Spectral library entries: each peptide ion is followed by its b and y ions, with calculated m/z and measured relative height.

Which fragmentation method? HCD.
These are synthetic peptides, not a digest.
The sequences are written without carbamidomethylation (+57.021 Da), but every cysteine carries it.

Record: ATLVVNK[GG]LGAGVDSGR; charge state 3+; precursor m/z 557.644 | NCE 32
173.092=1300 "b2"
175.119=300 "y1"
232.140=200 "y2"
286.176=700 "b3"
319.172=2000 "y3"
385.245=900 "b4"
434.199=2500 "y4"
484.313=200 "b5"
533.268=700 "y5"
537.289=1100 "y10^2"
590.289=3701 "y6"
594.310=1300 "y11^2"
643.844=1200 "y12^2"
661.326=1700 "y7"
693.378=700 "y13^2"
718.348=10000 "y8"
749.920=200 "y14^2"
831.432=4199 "y9"
840.494=200 "b7"
1073.570=600 "y10"
1187.613=600 "y11"
1286.681=200 "y12"

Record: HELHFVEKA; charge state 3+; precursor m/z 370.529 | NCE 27
218.150=4500 "y2"
259.130=7500 "b4^2"
267.109=4600 "b2"
297.168=1200 "y5^2"
332.664=8301 "b5^2"
347.193=5200 "y3"
365.698=1300 "y6^2"
380.193=5400 "b3"
382.198=3799 "b6^2"
422.240=600 "y7^2"
446.261=3501 "y4"
446.719=5601 "b7^2"
486.761=1000 "y8^2"
510.767=700 "b8^2"
517.252=10000 "b4"
593.329=3501 "y5"
664.320=2700 "b5"
730.388=200 "y6"
763.389=1400 "b6"
892.431=900 "b7"

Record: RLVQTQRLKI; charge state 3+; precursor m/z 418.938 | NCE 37
132.102=3501 "y1"
249.163=300 "b4^2"
260.197=1100 "y2"
270.192=7998 "b2"
299.687=100 "b5^2"
369.261=10000 "b3"
373.281=100 "y3"
441.767=5801 "b7^2"
493.311=200 "y8^2"
497.319=3401 "b4"
498.309=3899 "b8^2"
529.382=1200 "y4"
562.357=5400 "b9^2"
598.367=1100 "b5"
657.441=1801 "y5"
726.426=1801 "b6"
758.488=2600 "y6"
886.547=500 "y7"
985.615=300 "y8"

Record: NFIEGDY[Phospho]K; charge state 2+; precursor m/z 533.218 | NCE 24
147.113=700 "y1"
262.119=4900 "b2"
375.203=3101 "b3"
390.142=1200 "y2"
402.662=600 "y6^2"
476.197=600 "y7^2"
504.245=400 "b4"
505.169=400 "y3"
562.191=3601 "y4"
691.233=6001 "y5"
804.318=10000 "y6"
951.386=300 "y7"

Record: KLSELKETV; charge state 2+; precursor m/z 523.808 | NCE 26
118.086=959 "y1"
219.134=4796 "y2"
242.186=3425 "b2"
329.218=548 "b3"
348.177=822 "y3"
414.745=1096 "b7^2"
458.261=1918 "b4"
465.269=7124 "b8^2"
476.271=2055 "y4"
571.345=2876 "b5"
589.356=2055 "y5"
699.440=2467 "b6"
718.398=959 "y6"
805.430=10000 "y7"
828.483=2876 "b7"
918.514=5341 "y8"
929.530=548 "b8"

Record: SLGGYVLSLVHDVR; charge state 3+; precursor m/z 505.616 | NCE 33
175.119=2100 "y1"
201.123=5298 "b2"
258.145=700 "b3"
263.640=900 "y4^2"
274.187=2900 "y2"
313.174=800 "y5^2"
315.166=200 "b4"
369.716=600 "y6^2"
389.214=1500 "y3"
413.233=2000 "y7^2"
469.775=2600 "y8^2"
519.309=2300 "y9^2"
526.273=5298 "y4"
577.298=700 "b6"
600.840=500 "y10^2"
625.342=4900 "y5"
657.862=4099 "y12^2"
738.426=3000 "y6"
825.458=10000 "y7"
938.542=7700 "y8"
1037.610=1300 "y9"

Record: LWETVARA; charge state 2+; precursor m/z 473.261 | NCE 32
246.156=100 "y2"
300.171=2100 "b2"
317.193=500 "y3"
416.262=800 "y4"
429.213=200 "b3"
517.309=3401 "y5"
646.352=10000 "y6"
832.431=2200 "y7"

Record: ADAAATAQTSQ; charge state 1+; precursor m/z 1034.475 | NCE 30
147.076=5000 "y1"
234.108=5742 "y2"
258.108=6479 "b3"
329.146=10000 "b4"
335.156=4443 "y3"
400.183=8887 "b5"
463.215=6665 "y4"
501.230=9814 "b6"
534.252=2407 "y5"
572.267=6294 "b7"
635.299=2964 "y6"
700.326=3889 "b8"
706.337=1296 "y7"
777.374=1111 "y8"
801.374=3147 "b9"

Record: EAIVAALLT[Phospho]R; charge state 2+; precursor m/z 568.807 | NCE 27
175.119=800 "y1"
201.087=3899 "b2"
314.171=3601 "b3"
356.133=200 "y2"
412.225=400 "y7^2"
413.239=900 "b4"
468.768=200 "y8^2"
469.217=900 "y3"
582.301=2400 "y4"
653.338=4900 "y5"
724.375=10000 "y6"
823.444=6499 "y7"
936.528=1500 "y8"

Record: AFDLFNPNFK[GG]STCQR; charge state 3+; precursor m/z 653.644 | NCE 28
175.119=500 "y1"
219.113=3501 "b2"
303.178=400 "y2"
326.148=200 "y5^2"
334.140=6401 "b3"
447.224=1500 "b4"
463.208=800 "y3"
520.751=500 "y7^2"
564.256=1300 "y4"
577.772=400 "y8^2"
594.292=300 "b5"
626.299=10000 "y9^2"
651.288=4900 "y5"
683.320=2600 "y10^2"
708.335=300 "b6"
756.854=1400 "y11^2"
805.388=600 "b7"
813.396=700 "y12^2"
870.910=1400 "y13^2"
893.426=1300 "y6"
1040.494=900 "y7"
1154.537=400 "y8"
1251.590=2500 "y9"
1365.633=400 "y10"

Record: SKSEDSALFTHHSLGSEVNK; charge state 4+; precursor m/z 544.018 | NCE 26
147.113=435 "y1"
216.134=870 "b2"
261.156=652 "y2"
317.638=435 "b6^2"
353.156=435 "b7^2"
360.224=435 "y3"
409.698=435 "b8^2"
452.562=1305 "y12^3"
476.557=435 "b13^3"
485.751=435 "y9^2"
490.256=1957 "y13^3"
513.935=435 "y14^3"
533.258=217 "b15^3"
542.946=435 "y15^3"
547.236=870 "b5"
554.281=1522 "y10^2"
576.299=217 "y5"
604.805=4131 "y11^2"
624.302=435 "y17^3"
633.320=1957 "y6"
634.268=1522 "b6"
653.313=3262 "y18^3"
670.815=435 "b12^2"
678.339=10000 "y12^2"
705.305=5654 "b7"
714.331=870 "b13^2"
734.881=5000 "y13^2"
746.404=435 "y7"
770.399=870 "y14^2"
813.915=435 "y15^2"
818.389=1740 "b8"
833.436=652 "y8"
871.429=1087 "y16^2"
907.421=435 "b17^2"
970.495=870 "y9"

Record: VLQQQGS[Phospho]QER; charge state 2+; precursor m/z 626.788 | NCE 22
175.119=1100 "y1"
213.160=1899 "b2"
304.162=600 "y2"
341.218=3501 "b3"
469.277=1500 "b4"
520.711=10000 "y8^2"
577.253=2200 "y9^2"
597.336=2200 "b5"
656.240=3101 "y5"
784.299=1600 "y6"
912.357=2000 "y7"
1040.416=1200 "y8"
1078.456=600 "b9"

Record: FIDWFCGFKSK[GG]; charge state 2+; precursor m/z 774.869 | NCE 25
261.160=4600 "b2"
348.188=2500 "y2"
376.187=5601 "b3"
476.283=2800 "y3"
562.266=2500 "b4"
587.279=3000 "y8^2"
623.351=1200 "y4"
644.795=3601 "b10^2"
680.373=4900 "y5"
701.335=900 "y10^2"
709.334=1801 "b5"
840.403=9302 "y6"
869.365=700 "b6"
987.472=10000 "y7"
1073.455=600 "b8"
1173.551=3201 "y8"
1201.550=800 "b9"
1288.582=8398 "b10"